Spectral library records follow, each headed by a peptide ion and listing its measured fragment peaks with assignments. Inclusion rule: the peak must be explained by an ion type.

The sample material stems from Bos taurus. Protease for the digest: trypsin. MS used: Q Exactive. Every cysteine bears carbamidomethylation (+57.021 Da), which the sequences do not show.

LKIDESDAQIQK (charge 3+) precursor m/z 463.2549
<peaks>
1000.50/12 "b9"
801.40/32 "b7"
789.41/8 "y7"
702.38/27 "y6"
685.35/9 "y6-NH3"
599.34/11 "b5"
587.35/43 "y5"
570.33/11 "y5-NH3"
516.32/23 "y4"
499.29/29 "y4-NH3"
498.31/8 "y4-H2O"
486.26/8 "int KIDE"
470.30/13 "b4"
388.26/43 "y3"
358.16/9 "int IDE"
357.21/11 "int KID"
355.27/9 "b3"
315.13/10 "int DAQ"
275.17/24 "y2"
258.15/39 "y2-NH3"
257.16/22 "y2-H2O"
242.19/23 "b2"
147.11/34 "y1"
130.09/19 "y1-NH3"
129.10/100 "y1-H2O"
102.06/12 "Imm-E"
101.07/35 "Imm-Q"
</peaks>
Estimated confidence: secure

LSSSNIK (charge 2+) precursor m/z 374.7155
<peaks>
635.34/100 "y6"
617.33/8 "y6-H2O"
548.31/51 "y5"
489.23/7 "b5"
472.21/4 "b5-NH3"
461.27/11 "y4"
461.24/6 "a5"
289.12/11 "int SSN"
271.10/12 "int SSN-H2O"
260.20/8 "y2"
201.12/19 "b2"
183.11/4 "b2-H2O"
173.13/31 "a2"
147.11/11 "y1"
130.09/4 "y1-NH3"
129.10/10 "y1-H2O"
</peaks>
Estimated confidence: probable